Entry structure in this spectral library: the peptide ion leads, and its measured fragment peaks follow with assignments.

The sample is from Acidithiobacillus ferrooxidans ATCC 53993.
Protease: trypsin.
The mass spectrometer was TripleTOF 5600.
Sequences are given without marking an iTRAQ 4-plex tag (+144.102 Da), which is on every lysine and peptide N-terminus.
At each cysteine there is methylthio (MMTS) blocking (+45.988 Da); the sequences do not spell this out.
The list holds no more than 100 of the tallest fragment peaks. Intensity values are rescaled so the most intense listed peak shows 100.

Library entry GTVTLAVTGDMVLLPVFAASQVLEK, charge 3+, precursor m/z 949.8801
104.051   7 Imm-M
120.078   10 Imm-F
145.109   8 cleaved tag
169.129   11
197.128   15 int(PV)
216.097   6 int(SQ)
219.109   5
228.155   6
274.104   25 int(TGD)
289.210   5
291.214   28 y1
303.177   7 b2
315.173   5
344.199   22 int(MVL)
373.173   9 int(VTGD)
374.250   8 a3
377.168   5
394.221   7
402.245   30 b3
415.234   15 int(PVFA)
420.259   21 y2
435.260   5
444.267   13
457.254   7
458.273   7
459.271   11
485.285   40 b4-H2O
501.293   6
503.292   27 b4
505.251   5
515.302   11
521.273   6
528.273   7
533.342   29 y3
570.349   9
572.344   5
573.317   10
588.380   7
590.324   7
596.346   6
598.369   31 b5-H2O
604.299   5
614.379   12
616.382   46 b5
628.372   13
632.404   20 y4
643.373   7
659.419   6 a6
669.399   6 b6-H2O
683.359   7
685.411   18
687.415   100 b6
699.419   11
701.361   11
707.406   6
743.453   6 y5-NH3
756.416   5
758.477   6
760.474   12 y5
764.493   5
770.450   14
785.480   9
786.487   60 b7
797.417   5
800.435   15
812.451   5
835.524   6
843.489   5
845.472   6
847.507   24 y6
869.514   9 b8-H2O
873.435   5
887.536   18 b8
900.529   5 y7-H2O
913.533   6
918.537   24 y7
944.556   6 b9
989.582   17 y8
1041.555   8 b10-H2O
1053.629   5
1057.582   14
1059.570   6
1059.584   100 b10
1119.619   5 y9-NH3
1136.654   20 y9
1162.622   8 a11
1188.632   8
1190.617   25 b11
1191.648   7
1235.718   9 y10
1238.714   13
1261.697   5 a12
1289.706   20 b12
1314.763   8 y11-H2O
1330.768   9
1332.778   54 y11
1402.806   10
1445.843   5 y12
1515.850   5 b14
1558.929   5 y13
Probability: 99%